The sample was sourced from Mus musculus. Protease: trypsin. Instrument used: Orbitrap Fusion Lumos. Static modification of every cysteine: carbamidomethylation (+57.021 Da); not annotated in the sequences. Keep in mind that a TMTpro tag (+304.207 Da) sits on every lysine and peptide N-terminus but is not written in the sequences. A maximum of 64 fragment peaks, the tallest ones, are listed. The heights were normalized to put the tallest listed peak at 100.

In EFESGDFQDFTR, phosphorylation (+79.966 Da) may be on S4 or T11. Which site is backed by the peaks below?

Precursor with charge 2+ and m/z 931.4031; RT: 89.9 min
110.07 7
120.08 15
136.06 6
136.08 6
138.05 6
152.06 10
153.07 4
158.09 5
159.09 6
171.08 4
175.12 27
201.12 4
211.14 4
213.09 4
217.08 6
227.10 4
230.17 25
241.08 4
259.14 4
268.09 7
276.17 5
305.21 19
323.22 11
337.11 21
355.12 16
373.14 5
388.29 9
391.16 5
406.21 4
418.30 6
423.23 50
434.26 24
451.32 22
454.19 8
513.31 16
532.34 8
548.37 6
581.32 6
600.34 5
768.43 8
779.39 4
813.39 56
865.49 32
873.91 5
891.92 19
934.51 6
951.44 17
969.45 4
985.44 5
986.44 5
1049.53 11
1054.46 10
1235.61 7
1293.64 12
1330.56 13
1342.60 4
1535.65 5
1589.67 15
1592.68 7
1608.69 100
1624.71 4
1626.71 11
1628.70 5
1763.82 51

Fits S4, not T11: y3 at 423.23, y6 at 813.39 and y8 at 985.44. Site: S4. Peptide: EFES(+79.97)GDFQDFTR.

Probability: 99%
Peak annotations:
813.39 → y6
423.23 → y3
175.12 → y1
434.26 → b1
305.21 → tag ion
951.44 → b6-H3PO4
120.08 → F immonium
1330.56 → y11-H3PO4
1054.46 → y9-H3PO4
581.32 → b2
391.16 → DFQ internal
986.44 → y8 13C
985.44 → y8
158.09 → y1-NH3
276.17 → y2
779.39 → b4-H3PO4
259.14 → y2-NH3
406.21 → y3-NH3